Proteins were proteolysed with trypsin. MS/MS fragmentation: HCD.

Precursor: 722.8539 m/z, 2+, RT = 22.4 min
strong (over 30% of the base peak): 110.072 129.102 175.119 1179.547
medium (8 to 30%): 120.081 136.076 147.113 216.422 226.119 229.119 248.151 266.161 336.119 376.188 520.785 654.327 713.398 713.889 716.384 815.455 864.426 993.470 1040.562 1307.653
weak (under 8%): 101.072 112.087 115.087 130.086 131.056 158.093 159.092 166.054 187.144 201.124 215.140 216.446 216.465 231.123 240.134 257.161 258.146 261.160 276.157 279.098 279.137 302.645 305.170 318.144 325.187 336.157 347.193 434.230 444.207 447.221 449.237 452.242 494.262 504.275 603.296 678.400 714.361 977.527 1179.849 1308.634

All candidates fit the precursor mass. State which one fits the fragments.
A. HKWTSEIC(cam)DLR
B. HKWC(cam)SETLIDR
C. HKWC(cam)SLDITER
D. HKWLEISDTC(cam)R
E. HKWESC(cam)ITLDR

Answer: E, HKWESC(cam)ITLDR. Matched fragment ions of the b and y series: 7 for A, 7 for B, 7 for C, 7 for D and 9 for E.

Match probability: 99%
Assigned peaks: imm H = 110.072; imm R-NH3 = 112.087; y1-NH3 = 158.093; imm W = 159.092; y1 = 175.119; int IT-CO = 187.144; int LD-CO = 201.124; int IT = 215.140; int LD = 229.119; b2-H2O = 248.151; b2 = 266.161; b3-H2O = 434.230; b3 = 452.242; y4 = 504.275; y10^2+ = 654.327; y7 = 864.426; y8 = 993.470; y9 = 1179.547; y10 = 1307.653